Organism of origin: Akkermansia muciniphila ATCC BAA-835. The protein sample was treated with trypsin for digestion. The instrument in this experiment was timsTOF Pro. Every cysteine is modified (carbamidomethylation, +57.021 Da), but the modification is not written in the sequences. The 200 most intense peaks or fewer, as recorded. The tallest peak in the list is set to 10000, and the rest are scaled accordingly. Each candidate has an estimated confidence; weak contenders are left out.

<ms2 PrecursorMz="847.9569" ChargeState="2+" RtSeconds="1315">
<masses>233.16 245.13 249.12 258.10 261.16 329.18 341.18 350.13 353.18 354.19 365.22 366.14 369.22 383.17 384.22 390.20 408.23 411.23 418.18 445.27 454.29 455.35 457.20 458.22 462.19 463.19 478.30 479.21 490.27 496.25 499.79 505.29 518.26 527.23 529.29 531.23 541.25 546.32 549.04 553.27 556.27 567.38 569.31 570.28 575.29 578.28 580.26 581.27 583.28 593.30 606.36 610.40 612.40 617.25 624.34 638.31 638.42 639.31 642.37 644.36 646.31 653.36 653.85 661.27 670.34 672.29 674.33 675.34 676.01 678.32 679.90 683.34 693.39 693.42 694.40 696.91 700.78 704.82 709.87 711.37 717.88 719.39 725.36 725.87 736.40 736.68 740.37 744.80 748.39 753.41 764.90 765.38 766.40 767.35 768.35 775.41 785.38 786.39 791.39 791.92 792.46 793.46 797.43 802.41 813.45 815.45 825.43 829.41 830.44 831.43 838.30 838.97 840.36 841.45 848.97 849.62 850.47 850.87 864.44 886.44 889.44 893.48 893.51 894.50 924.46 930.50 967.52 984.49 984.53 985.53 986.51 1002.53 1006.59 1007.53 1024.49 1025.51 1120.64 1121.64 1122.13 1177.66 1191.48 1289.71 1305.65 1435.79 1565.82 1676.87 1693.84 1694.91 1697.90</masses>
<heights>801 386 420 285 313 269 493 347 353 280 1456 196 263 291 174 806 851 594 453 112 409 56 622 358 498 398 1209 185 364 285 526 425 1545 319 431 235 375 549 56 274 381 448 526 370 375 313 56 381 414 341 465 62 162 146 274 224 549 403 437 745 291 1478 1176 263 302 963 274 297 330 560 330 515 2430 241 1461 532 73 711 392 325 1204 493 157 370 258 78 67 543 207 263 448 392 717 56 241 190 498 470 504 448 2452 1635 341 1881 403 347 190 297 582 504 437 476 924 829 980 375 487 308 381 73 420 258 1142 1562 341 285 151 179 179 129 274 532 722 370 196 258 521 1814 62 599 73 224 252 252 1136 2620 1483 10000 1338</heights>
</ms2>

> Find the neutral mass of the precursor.
The calculation (m/z − 1.00728) × 2 returns 1693.899 Da.

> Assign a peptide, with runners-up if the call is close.
LFEQGNLTVSQIFAK
Confidence in the match: 0.99

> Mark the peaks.
365.22,y3
478.30,y4
606.36,y5
693.39,y6
792.46,y7
893.51,y8
1006.59,y9
1120.64,y10
1177.66,y11
653.36,y12^2+
717.88,y13^2+
261.16,b2
390.20,b3
518.26,b4
575.29,b5
802.41,b7
1002.53,b9
644.36,y12-18^2+
672.29,b6-17
785.38,b7-17
886.44,b8-17
984.53,b9-18
233.16,a2
490.27,a4
838.97,parent-18^2+
1694.91,parent
329.18,int(NLT)
694.40,y6 13C
786.39,b7-17 13C
793.46,y7 13C
985.53,b9-18 13C

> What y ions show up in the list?
y3, y4, y5, y6, y7, y8, y9, y10, y11, y12 and y13.

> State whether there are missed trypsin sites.
No.